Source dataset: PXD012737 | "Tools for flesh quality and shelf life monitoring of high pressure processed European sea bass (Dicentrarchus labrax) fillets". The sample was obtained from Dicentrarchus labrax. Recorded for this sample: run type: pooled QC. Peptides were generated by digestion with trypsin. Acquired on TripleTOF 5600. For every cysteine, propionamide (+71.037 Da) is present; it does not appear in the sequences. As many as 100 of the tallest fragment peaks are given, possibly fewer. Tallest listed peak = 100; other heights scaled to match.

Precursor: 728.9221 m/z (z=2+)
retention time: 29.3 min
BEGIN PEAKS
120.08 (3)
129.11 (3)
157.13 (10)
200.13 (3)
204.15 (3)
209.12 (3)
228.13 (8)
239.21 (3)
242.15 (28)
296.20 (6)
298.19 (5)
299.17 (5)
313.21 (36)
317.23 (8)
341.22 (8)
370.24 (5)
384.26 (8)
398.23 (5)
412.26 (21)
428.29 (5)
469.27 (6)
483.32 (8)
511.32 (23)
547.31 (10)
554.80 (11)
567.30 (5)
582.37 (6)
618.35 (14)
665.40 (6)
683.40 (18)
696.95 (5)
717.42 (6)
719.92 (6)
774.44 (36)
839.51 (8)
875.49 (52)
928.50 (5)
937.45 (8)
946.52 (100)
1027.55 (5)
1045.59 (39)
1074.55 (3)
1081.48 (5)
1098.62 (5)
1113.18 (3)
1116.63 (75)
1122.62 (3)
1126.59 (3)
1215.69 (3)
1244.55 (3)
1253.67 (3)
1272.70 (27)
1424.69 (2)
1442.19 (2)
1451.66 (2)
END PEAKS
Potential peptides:
- AIGVAVATGVATEIGK [99%]
PTMs: none
Elemental formula: C64H113N17O21
Theoretical neutral mass: 1455.8297 Da
Error: -0.0 ppm
Backbone bonds with an ion: 10 of 15
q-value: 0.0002
Ion assignments: 157.13 (a2), 242.15 (b3), 341.22 (b4), 384.26 (a5), 412.26 (b5), 511.32 (b6), 547.31 (y5), 582.37 (b7), 618.35 (y6), 665.40 (b8-H2O), 683.40 (b8), 717.42 (y7), 719.92 (precursor-H2O(2+)), 774.44 (y8), 839.51 (b10), 875.49 (y9), 928.50 (y10-H2O), 946.52 (y10), 1045.59 (y11), 1098.62 (y12-H2O), 1116.63 (y12), 1122.62 (b13-H2O), 1215.69 (y13), 1272.70 (y14)